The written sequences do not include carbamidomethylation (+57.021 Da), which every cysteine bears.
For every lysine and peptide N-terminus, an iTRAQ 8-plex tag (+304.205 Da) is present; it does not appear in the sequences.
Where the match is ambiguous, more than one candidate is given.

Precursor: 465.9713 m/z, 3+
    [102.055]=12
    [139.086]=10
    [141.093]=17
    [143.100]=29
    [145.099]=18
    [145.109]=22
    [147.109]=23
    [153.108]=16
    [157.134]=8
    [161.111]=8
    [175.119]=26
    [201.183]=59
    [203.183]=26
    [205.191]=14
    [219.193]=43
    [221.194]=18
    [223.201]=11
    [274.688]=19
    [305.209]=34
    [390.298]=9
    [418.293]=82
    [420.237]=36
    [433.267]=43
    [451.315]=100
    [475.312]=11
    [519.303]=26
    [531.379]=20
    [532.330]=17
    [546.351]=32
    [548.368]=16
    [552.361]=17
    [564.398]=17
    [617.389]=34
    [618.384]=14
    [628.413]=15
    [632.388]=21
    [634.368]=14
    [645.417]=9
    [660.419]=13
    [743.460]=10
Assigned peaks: 451.315 = y1 +K, 564.398 = y2 +I, 433.267 = y5++ +ETA, 418.293 = b1 +I, 531.379 = b2 +I, 660.419 = b3 +E, 743.460 = b4-H2O, 390.298 = a1, 102.055 = imm E, 305.209 = whole tag
ID: IIETAIK
How sure: good
Modifications: only the fixed ones
Precursor mass error: -2.7 ppm
Intensity explained: 35%
Bond coverage: 5 of 6
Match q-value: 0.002
Organism: Microcystis aeruginosa
Observed mass: 1394.892 Da
Stretches of unproven order: T4-A5

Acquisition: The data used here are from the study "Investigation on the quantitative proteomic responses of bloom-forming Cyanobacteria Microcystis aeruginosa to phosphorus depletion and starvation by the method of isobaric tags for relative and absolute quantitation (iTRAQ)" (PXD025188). Source organism: Microcystis aeruginosa. Sample details: strain: FACHB-905; material: cells; medium: BG-11 with varied phosphorus; time: 7 days; mixed conditions: phosphorus 5.4 mg/L (2 replicates), 0.054 mg/L (3 replicates), 0 mg/L (3 replicates); fraction: SCX fraction 7. Enzyme: trypsin. The instrument in this experiment was Q Exactive HF; ions were fragmented by HCD.